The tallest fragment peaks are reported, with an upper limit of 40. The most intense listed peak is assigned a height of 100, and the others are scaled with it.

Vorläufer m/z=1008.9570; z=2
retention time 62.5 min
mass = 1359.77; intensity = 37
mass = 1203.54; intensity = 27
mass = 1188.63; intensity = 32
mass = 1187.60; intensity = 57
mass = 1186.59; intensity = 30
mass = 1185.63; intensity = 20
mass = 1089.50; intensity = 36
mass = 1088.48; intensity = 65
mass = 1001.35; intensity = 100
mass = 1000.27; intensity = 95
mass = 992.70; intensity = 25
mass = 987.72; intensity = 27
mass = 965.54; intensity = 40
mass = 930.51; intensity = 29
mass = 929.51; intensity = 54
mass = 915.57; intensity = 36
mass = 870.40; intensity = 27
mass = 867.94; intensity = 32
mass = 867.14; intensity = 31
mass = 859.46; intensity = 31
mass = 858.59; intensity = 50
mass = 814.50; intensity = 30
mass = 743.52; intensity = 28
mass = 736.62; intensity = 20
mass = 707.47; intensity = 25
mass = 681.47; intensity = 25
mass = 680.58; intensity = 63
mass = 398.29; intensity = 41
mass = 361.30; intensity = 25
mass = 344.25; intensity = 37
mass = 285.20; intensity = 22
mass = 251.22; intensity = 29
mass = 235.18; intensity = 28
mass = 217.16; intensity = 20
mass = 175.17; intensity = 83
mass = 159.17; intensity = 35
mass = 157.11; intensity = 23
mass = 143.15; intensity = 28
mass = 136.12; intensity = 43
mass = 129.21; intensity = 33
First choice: GLNPFERDSMYSQMWR (99%)
PTMs: none
Elemental formula: C88H129N25O26S2
Calculated monoisotopic mass: 2015.8982 Da
Precursor error: +0.6 ppm
Bonds covered: 9 of 15
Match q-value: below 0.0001
Species: Mus musculus
What each peak is: 136.12 (imm. Y), 143.15 (a2), 157.11 (y1-H2O), 159.17 (imm. W), 175.17 (y1), 285.20 (b3), 344.25 (y2-NH3), 361.30 (y2), 680.58 (y10 2+), 707.47 (y5), 814.50 (b7), 867.14 (y13 2+), 870.40 (y6), 929.51 (b8), 930.51 (b8 isotope), 1000.27 (prec-H2O 2+), 1001.35 (y7), 1088.48 (y8), 1089.50 (y8 isotope), 1185.63 (y9-H2O), 1186.59 (y9-NH3), 1203.54 (y9), 1359.77 (y10)

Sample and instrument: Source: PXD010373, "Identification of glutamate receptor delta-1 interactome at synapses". The sample analysed here came from Mus musculus. Conditions of this sample: strain: Swiss; material: brain synaptic membrane fraction; time: postnatal day 15; extract: immunoprecipitation, on-bead tryptic digest. Protease: trypsin. Instrument: Orbitrap Fusion Lumos (fragmentation by HCD). Expect fragment mass errors of up to 0.5 m/z.